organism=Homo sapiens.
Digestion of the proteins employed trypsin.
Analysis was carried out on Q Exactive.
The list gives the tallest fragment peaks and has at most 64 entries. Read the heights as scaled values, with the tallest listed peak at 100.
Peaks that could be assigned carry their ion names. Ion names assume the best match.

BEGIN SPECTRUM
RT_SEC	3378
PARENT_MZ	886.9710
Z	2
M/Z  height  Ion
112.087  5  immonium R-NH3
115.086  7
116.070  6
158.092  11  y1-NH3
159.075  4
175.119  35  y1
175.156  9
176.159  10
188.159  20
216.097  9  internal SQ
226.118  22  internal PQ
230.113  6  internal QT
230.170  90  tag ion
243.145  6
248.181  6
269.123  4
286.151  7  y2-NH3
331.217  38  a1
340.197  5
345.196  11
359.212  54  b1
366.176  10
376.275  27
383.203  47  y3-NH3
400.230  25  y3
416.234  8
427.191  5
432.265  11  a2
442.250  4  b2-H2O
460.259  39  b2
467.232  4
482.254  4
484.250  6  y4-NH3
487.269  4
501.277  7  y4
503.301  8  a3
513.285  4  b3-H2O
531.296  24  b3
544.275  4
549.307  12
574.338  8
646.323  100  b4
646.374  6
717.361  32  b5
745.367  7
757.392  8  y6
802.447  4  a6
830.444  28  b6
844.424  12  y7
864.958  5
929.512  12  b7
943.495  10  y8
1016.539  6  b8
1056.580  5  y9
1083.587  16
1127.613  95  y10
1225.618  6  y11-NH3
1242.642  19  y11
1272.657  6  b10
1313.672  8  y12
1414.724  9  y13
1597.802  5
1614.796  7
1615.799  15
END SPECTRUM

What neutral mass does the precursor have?
1771.927 Da. Working: subtract the proton mass 1.00728 from the m/z, then multiply by 2.

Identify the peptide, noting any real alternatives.
(tmt)-ETAN(deam)AIVSQQTPQR, probability 0.99

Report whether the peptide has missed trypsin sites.
There are none.